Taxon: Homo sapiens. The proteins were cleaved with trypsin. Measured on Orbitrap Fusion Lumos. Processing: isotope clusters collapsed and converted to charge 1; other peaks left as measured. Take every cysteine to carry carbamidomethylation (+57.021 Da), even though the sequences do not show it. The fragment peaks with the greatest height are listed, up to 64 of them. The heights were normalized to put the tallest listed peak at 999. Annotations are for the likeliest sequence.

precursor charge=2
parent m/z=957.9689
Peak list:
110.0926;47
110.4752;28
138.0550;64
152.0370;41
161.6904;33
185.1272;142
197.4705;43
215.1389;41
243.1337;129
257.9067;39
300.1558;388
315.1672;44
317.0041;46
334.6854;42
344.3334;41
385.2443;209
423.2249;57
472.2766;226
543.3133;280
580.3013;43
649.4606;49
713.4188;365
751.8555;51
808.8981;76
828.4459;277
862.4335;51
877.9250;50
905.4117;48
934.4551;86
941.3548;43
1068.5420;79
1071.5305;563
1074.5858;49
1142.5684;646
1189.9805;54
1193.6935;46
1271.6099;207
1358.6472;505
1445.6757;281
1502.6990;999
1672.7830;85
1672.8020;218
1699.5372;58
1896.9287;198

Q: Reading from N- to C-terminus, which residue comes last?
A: Arginine [R].

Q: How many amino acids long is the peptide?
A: The peptide is 19 residues long.

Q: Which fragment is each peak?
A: y1 +R[Label:13C(6)15N(4)] (185.13); y3 +TV (385.24); y4 +S (472.28); y5 +A (543.31); y7 +GL (713.42); y8 +D (828.45); y10 +DQ (1071.53); y11 +A (1142.57); y12 +E (1271.61); y13 +S (1358.65); y14 +S (1445.68); y15 +G (1502.70); y15++ (751.86); y17 +GL (1672.80); b2 +LE (243.13); b3 +G (300.16); a2 (215.14); int GLGS (315.17)

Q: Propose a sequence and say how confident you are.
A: LEGLGSSEADQDGLASTVR[Label:13C(6)15N(4)] [99%]

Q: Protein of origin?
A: Cytoskeleton-associated protein 4 (CKAP4, Q07065), residues 455 to 473.

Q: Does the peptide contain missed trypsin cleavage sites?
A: None.